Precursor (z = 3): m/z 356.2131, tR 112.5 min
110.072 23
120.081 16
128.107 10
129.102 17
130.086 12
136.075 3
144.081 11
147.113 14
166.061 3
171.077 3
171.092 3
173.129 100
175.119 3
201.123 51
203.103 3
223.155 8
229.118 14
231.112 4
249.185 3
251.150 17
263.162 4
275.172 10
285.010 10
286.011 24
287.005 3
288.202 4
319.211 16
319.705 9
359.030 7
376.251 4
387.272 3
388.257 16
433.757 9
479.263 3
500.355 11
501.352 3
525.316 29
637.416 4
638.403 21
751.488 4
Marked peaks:
mz,ion
147.113,y1
388.257,y3
525.316,y4
263.162,y4 2+
638.403,y5
319.705,y5 2+
751.488,y6
376.251,y6 2+
433.757,y7 2+
201.123,b2
129.102,y1-H2O
130.086,y1-NH3
173.129,a2
223.155,internal IH-CO
229.118,internal DI
251.150,internal IH
479.263,internal DIIH
110.072,imm(H)
Interpretation: VTDIIHQLK (99%)
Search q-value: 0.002 | From protein: Aminotran_5 domain-containing protein (CELE_Y71H2B.5, Q9N4F1) | Location: 706-714 | Species: Caenorhabditis elegans | Stretches of unproven order: V1-T2, Q7-L8

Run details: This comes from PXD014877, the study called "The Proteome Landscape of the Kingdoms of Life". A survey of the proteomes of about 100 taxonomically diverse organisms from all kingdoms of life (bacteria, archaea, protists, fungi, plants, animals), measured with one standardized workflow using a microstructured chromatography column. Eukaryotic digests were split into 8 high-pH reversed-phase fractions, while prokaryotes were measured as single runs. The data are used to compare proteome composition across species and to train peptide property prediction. The sample: organism: Gallus gallus; fraction: high-pH fraction 7. Proteins were proteolysed with trypsin. Note that the data were acquired on Q Exactive with HCD fragmentation.